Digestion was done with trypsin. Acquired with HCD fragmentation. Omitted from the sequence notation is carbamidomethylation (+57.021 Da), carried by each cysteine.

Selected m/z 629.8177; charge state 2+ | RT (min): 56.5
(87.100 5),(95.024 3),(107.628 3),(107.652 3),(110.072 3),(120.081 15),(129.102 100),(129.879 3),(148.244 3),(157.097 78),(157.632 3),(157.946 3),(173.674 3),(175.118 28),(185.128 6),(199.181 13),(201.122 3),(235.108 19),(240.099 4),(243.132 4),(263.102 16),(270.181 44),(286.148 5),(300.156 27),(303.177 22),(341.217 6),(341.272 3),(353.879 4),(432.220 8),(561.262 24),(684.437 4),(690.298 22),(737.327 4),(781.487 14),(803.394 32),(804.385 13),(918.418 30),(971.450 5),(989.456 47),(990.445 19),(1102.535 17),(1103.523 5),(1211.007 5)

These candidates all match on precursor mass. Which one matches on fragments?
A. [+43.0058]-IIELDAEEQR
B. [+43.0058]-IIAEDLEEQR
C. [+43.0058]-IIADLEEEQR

Answer: C
Matches among the b and y ions: 8 for A, 10 for B and 12 for C.

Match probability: 0.99
Annotated peaks: y1 = 175.118, y2 = 303.177, y3 = 432.220, y4 = 561.262, y5 = 690.298, y6 = 803.394, y7 = 918.418, y8 = 989.456, y9 = 1102.535, b1 = 157.097, b2 = 270.181, b3 = 341.217, y2-NH3 = 286.148, y8-H2O = 971.450, a1 = 129.102, int(IA) = 185.128, int(LE) = 243.132, int(IAD) = 300.156